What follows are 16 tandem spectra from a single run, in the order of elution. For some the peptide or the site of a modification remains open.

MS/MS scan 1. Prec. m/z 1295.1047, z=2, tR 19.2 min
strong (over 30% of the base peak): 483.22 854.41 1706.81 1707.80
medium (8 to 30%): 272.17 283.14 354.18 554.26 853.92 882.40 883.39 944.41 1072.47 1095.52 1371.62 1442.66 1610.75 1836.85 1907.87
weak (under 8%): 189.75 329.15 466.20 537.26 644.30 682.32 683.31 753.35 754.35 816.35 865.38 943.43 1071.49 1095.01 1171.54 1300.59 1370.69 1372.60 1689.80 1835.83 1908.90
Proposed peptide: AQEAPGQAEPPAAAEVQGAGN[Deamidated]ENEPR (very likely, 95%)
Mass error: +8.1 ppm
Intensity explained: 72%
Bond coverage: 16 of 25
Marked peaks: y2 (272.17), y5 (644.30), y7 (816.35), y9 (944.41), y10 (1072.47), y11 (1171.54), y12 (1300.59), y13 (1371.62), y14 (1442.66), y16 (1610.75), y17 (1707.80), y17(2+) (854.41), y18 (1836.85), y19 (1907.87), y22(2+) (1095.52), b3 (329.15), b6 (554.26), b7 (682.32), b8 (753.35), b9 (882.40), y17-H2O (1689.80), b9-NH3 (865.38), int(PGQ) (283.14), int(APGQ) (354.18), int(PGQAE) (483.22)

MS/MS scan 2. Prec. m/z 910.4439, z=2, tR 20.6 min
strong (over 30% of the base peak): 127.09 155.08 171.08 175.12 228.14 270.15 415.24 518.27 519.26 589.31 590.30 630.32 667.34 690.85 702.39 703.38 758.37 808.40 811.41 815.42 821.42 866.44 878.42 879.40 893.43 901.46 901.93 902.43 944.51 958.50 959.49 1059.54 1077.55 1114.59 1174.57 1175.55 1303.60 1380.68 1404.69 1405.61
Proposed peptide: TSVQTEDDQ[Deamidated]LIAGQSAR (very likely, 90%); else TSVQTEDDQLIAGQ[Deamidated]SAR (long shot, 5%)
Mass error: +7.5 ppm
Intensity explained: 33%
Bond coverage: 8 of 16
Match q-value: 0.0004
Marked peaks under the best match: y1 (175.12), y5 (518.27), y6 (589.31), y7 (702.39), y9 (944.51), y10 (1059.54), y11 (1174.57), y12 (1303.60), b2-H2O (171.08), b3-H2O (270.15), parent-NH3(2+) (901.93), parent-NH3(2+) M+1 (902.43)

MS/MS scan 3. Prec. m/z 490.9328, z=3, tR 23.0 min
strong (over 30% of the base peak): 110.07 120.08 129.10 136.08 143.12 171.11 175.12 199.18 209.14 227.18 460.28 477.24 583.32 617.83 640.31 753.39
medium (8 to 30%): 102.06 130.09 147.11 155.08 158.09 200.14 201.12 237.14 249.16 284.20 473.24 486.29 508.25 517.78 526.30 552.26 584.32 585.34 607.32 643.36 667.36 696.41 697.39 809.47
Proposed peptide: HVAEDLGK[Methyl]VFGER (likely, 80%); else none of these (long shot, 20%)
Marked peaks: y1 (175.12), y4 (508.25), y5 (607.32), y8(2+) (460.28), y11(2+) (617.83), y12(2+) (667.36), b2 (237.14), b11(2+) (584.32), y1-NH3 (158.09), a2 (209.14), int(VA-CO) (143.12), int(VA) (171.11), int(GK[Methyl]) (200.14), immonium E (102.06), immonium H (110.07), immonium F (120.08)

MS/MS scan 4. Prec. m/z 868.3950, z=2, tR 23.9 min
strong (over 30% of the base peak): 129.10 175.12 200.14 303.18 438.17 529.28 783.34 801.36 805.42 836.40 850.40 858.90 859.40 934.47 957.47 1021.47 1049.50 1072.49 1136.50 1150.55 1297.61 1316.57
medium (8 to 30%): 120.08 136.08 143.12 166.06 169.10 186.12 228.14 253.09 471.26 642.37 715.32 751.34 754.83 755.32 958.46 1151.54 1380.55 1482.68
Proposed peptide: [Carbamidomethyl]-GIKDEDGYFQFM[Oxidation]GR (toss-up, 50%); else none of these (toss-up, 50%)
Marked peaks: y1 (175.12), y6 (801.36), y8 (1021.47), y9 (1136.50), y11 (1380.55), y12(2+) (754.83), b2 (228.14), b4 (471.26), b6 (715.32), y8-CH4SO (957.47), y9-CH4SO (1072.49), b7-NH3 (755.32), a2 (200.14), parent-CH4SO(2+) (836.40), parent-H2O(2+) (859.40), immonium F (120.08), immonium Y (136.08)

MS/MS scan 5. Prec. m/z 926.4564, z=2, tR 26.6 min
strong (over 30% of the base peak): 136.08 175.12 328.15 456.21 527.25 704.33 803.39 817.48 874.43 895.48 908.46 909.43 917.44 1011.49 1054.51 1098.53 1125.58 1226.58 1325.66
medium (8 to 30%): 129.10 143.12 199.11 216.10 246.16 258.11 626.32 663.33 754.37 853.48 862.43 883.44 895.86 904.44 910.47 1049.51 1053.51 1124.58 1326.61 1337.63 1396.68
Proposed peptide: [Formyl]-GIEQAVQSHAVAEEEAR (very likely, 90%)
Mass error: +12.1 ppm
Intensity explained: 59%
Bond coverage: 12 of 16
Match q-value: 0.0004
Marked peaks: y1 (175.12), y2 (246.16), y6 (704.33), y7 (803.39), y8 (874.43), y9 (1011.49), y10 (1098.53), y11 (1226.58), y12 (1325.66), y12(2+) (663.33), y13 (1396.68), b2 (199.11), b3 (328.15), b4 (456.21), b5 (527.25), b6 (626.32), b10 (1049.51), parent-H2O(2+) (917.44), int(QS) (216.10), int(EQ) (258.11)

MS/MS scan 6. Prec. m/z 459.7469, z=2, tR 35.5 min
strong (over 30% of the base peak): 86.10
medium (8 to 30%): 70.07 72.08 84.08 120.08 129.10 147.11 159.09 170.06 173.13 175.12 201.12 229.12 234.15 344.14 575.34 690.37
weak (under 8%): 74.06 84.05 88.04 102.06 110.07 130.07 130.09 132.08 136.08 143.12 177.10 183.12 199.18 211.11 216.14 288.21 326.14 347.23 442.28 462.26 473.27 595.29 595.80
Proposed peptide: [Formyl]-SLDLDISK (likely, 80%); else none of these (long shot, 20%)
Marked peaks: y1 (147.11), y2 (234.15), y3 (347.23), y4 (462.26), y5 (575.34), y6 (690.37), b2 (229.12), b3 (344.14), y1-H2O (129.10), y1-NH3 (130.09), y2-H2O (216.14), b2-H2O (211.11), b3-H2O (326.14), a1 (88.04), a2 (201.12), immonium K-NH3 (84.08), immonium L/I (86.10)

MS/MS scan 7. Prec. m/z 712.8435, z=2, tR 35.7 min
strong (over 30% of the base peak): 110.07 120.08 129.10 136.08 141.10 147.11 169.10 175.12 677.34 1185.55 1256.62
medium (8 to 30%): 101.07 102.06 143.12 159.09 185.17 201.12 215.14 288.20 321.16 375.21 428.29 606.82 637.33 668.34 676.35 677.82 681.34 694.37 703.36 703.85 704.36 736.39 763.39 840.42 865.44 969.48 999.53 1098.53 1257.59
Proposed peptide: APASEEEFQ[Deamidated]FLR (very likely, 90%)
Mass error: +7.4 ppm
Intensity explained: 35%
Bond coverage: 5 of 11
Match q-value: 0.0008
Marked peaks: y1 (175.12), y2 (288.20), y7 (969.48), y9 (1185.55), b2 (169.10), y5-NH3 (694.37), a2 (141.10), immonium E (102.06), immonium F (120.08)

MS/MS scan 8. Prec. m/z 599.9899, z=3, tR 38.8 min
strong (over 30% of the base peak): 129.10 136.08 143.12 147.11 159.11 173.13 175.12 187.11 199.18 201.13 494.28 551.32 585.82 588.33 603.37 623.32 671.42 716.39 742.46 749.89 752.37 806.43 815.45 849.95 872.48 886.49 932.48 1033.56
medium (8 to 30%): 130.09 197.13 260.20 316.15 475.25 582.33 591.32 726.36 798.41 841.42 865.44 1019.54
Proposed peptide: VSLDVNHFAPDE[Methyl]LTVK (likely, 65%); else VSLDVNHFAPD[Methyl]ELTVK (long shot, 5%); else none of these (long shot, 30%)
Marked peaks under the best match: y1 (147.11), y5 (603.37), y7 (815.45), y8 (886.49), y9 (1033.56), y10(2+) (585.82), y13(2+) (749.89), y14(2+) (806.43), y15(2+) (849.95), b2 (187.11), b13(2+) (726.36), y1-H2O (129.10), y1-NH3 (130.09), y7-NH3 (798.41), y15-NH3(2+) (841.42), a2 (159.11), int(SL-CO) (173.13), int(SL) (201.13), int(SLD) (316.15)

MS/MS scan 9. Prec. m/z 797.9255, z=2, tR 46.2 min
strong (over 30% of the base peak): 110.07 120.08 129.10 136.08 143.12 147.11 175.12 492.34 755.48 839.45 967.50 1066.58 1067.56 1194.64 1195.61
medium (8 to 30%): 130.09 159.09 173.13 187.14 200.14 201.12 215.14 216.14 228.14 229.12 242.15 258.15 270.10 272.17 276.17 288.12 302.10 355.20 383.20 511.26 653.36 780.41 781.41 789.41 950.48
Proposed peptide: EGTIQVQGQ[Deamidated]ALFFR (likely, 80%); else none of these (long shot, 20%)
Marked peaks: y1 (175.12), y7 (839.45), y8 (967.50), y9 (1066.58), y10 (1194.64), b3 (288.12), y8-NH3 (950.48), b4-H2O (383.20), b5-H2O (511.26), parent-NH3(2+) (789.41), int(TI-CO) (187.14), int(QV-CO) (200.14), int(TI) (215.14), int(QV) (228.14), int(IQ) (242.15), immonium F (120.08)

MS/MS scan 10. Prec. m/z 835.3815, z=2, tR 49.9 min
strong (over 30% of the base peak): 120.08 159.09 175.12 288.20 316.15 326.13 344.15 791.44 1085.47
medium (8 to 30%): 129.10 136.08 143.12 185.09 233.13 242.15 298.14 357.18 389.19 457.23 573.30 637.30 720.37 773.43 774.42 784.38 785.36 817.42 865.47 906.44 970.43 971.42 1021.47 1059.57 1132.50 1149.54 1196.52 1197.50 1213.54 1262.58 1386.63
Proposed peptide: [Formyl]-DSLLQDGEFSM[Oxidation]DLR (likely, 80%); else none of these (long shot, 20%)
Marked peaks: y1 (175.12), y2 (288.20), y5 (637.30), y6 (784.38), y8 (970.43), y9 (1085.47), b3 (344.15), b4 (457.23), y6-CH4SO (720.37), y8-CH4SO (906.44), y9-CH4SO (1021.47), b3-H2O (326.13), a3 (316.15), int(LQ) (242.15), int(LQD) (357.18), immonium F (120.08)

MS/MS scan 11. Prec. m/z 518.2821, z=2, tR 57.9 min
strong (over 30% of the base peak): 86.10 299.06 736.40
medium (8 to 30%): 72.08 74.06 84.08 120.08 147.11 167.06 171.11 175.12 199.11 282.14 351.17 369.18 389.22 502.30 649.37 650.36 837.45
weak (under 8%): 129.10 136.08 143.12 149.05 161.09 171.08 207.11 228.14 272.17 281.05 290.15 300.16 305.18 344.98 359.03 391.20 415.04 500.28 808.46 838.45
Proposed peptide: [Formyl]-GITSFLVDR (very likely, 85%); else none of these (long shot, 15%)
Mass error: +9.6 ppm
Intensity explained: 67%
Bond coverage: 7 of 8
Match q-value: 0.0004
Marked peaks: y1 (175.12), y2 (290.15), y3 (389.22), y4 (502.30), y5 (649.37), y6 (736.40), y7 (837.45), b2 (199.11), b3 (300.16), b3-H2O (282.14), b4-H2O (369.18), a2 (171.11), a3 (272.17), immonium V (72.08), immonium T (74.06), immonium L/I (86.10), immonium F (120.08)

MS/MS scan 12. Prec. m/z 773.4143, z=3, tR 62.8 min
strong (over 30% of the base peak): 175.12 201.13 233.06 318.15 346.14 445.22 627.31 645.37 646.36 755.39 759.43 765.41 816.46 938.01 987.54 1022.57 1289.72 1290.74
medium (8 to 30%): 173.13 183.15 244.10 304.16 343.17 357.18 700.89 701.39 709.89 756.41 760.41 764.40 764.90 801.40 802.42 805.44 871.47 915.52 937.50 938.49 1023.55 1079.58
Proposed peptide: [Formyl]-M[Oxidation]GLVDQLVEPLGPGLKPPEER (very likely, 90%)
Mass error: +9.6 ppm
Intensity explained: 63%
Bond coverage: 11 of 20
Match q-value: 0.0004
Marked peaks: y1 (175.12), y2 (304.16), y5 (627.31), y9 (1022.57), y10 (1079.58), y12 (1289.72), y12(2+) (645.37), y13(2+) (709.89), y14(2+) (759.43), y17(2+) (937.50), b2 (233.06), b3 (346.14), b4 (445.22), y13-H2O(2+) (700.89), y16-NH3(2+) (871.47), a3 (318.15), int(DQ) (244.10), int(VDQ) (343.17), y13-H2O(2+) M+1 (701.39), y17(2+) M+1 (938.01)

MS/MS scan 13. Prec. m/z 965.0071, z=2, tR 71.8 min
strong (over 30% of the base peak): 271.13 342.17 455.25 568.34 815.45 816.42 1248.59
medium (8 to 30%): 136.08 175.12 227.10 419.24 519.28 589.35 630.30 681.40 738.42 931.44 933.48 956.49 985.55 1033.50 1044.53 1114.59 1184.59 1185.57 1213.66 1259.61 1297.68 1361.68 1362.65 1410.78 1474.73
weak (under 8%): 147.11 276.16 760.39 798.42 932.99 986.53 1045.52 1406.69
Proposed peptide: [Formyl]-ELAILLGM[Oxidation]LDPAEKDEK (very likely, 90%)
Mass error: +9.5 ppm
Intensity explained: 61%
Bond coverage: 11 of 16
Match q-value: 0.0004
Marked peaks: y1 (147.11), y2 (276.16), y4 (519.28), y7 (816.42), y8 (931.44), y9 (1044.53), y11 (1248.59), y12 (1361.68), y13 (1474.73), b2 (271.13), b3 (342.17), b4 (455.25), b5 (568.34), y5-H2O (630.30), y7-H2O (798.42), y11-CH4SO (1184.59), parent-NH3(2+) (956.49)

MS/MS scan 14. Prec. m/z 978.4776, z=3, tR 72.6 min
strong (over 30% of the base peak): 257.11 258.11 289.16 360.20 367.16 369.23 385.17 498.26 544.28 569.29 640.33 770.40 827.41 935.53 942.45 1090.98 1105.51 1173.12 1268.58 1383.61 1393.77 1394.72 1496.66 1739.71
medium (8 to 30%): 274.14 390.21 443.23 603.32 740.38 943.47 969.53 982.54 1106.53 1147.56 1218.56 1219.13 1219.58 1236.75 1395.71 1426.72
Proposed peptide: [Formyl]-VEQIAAIAQELNELDYYDSHNVNTR (very likely, 90%)
Mass error: +9.2 ppm
Intensity explained: 52%
Bond coverage: 14 of 24
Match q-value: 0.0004
Marked peaks: y3 (390.21), y5 (603.32), y6 (740.38), y7 (827.41), y8 (942.45), y9 (1105.51), y10 (1268.58), y11 (1383.61), y12 (1496.66), y21(2+) (1218.56), b2 (257.11), b3 (385.17), b4 (498.26), b5 (569.29), b6 (640.33), b3-H2O (367.16), int(EQ) (258.11)

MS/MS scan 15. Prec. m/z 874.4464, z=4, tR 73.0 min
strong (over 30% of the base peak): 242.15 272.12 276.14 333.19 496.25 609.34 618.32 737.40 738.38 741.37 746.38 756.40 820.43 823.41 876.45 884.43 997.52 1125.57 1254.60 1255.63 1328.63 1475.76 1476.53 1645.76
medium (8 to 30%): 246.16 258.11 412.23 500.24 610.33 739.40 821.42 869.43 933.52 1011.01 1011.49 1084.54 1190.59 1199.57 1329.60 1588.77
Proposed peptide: FQSAAIGALQEASEAYLVGLFEDTNLC[Carbamidomethyl]AIH[Carbamidomethyl]AK (long shot, 35%); else none of these (likely, 65%)
Marked peaks: y3 (412.23), y9 (1084.54), y10 (1199.57), y11 (1328.63), y13 (1588.77), y14(2+) (823.41), y17(2+) (1011.01), y22(2+) (1254.60), y27(3+) (997.52), b2 (276.14), b6 (618.32), b8 (746.38), int(AIG) (242.15)

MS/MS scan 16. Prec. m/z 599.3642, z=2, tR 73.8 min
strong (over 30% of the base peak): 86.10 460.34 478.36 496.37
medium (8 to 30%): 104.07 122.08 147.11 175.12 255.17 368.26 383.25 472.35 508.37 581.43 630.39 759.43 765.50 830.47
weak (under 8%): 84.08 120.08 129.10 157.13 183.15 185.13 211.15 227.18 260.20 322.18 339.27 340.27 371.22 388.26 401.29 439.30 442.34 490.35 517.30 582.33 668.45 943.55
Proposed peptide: [Formyl]-ILLAELEQLK (very likely, 90%)
Mass error: +10.2 ppm
Intensity explained: 36%
Bond coverage: 8 of 9
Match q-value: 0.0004
Marked peaks: y1 (147.11), y2 (260.20), y3 (388.26), y4 (517.30), y5 (630.39), y6 (759.43), y7 (830.47), y8 (943.55), b2 (255.17), b3 (368.26), b4 (439.30), y1-H2O (129.10), y6-H2O(2+) (371.22), a2 (227.18), a3 (340.27), immonium K-NH3 (84.08), immonium L/I (86.10)

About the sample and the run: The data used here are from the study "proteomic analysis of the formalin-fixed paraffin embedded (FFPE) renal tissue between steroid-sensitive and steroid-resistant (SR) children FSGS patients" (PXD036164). Source organism: Homo sapiens. Sample conditions: material: kidney biopsy, formalin-fixed paraffin-embedded; clinical group: focal segmental glomerulosclerosis (children). The proteins were cleaved with trypsin. Acquisition details: instrument Q Exactive HF, fragmentation HCD.